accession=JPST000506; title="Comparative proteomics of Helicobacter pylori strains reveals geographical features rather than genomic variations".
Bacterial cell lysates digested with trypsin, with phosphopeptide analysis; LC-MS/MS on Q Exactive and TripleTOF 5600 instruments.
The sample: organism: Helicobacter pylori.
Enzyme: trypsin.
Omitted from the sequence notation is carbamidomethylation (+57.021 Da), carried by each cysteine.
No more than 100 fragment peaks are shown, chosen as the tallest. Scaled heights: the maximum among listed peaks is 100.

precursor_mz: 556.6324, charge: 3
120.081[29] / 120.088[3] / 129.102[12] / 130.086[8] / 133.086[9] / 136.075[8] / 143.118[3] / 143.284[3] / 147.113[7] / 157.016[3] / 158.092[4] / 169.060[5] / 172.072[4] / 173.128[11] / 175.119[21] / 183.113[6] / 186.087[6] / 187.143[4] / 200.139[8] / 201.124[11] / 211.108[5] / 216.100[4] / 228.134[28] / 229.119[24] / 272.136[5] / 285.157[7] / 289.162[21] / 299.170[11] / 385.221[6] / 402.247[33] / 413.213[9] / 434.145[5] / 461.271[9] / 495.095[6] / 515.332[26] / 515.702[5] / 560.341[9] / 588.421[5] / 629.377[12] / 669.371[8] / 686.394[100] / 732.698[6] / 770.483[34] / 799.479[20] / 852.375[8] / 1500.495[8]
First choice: INANLNNDLGNLLNR (confidence 0.99)
Formula: C69H118N24O24
Calculated monoisotopic mass: 1666.8751 Da
Precursor error: +0.2 ppm
Explained intensity: 64%
Backbone bonds with an ion: 10 of 14
From protein: Methionine--tRNA ligase (metG, P56127)
Residues: 349-363
Observed mass: 1666.875 Da
Interpreted peaks: {"y6": 686.394, "y3": 402.247, "b2": 228.134, "y4": 515.332, "int(DL)": 229.119, "y2": 289.162, "y1": 175.119, "y7": 799.479, "y5": 629.377, "int(DL-CO)": 201.124, "b3": 299.170, "b4": 413.213, "a2": 200.139, "y6-NH3": 669.371, "int(LGN)": 285.157, "y3-NH3": 385.221, "int(NA)": 186.087, "b2-NH3": 211.108, "y2-NH3": 272.136, "int(GN)": 172.072, "y1-NH3": 158.092}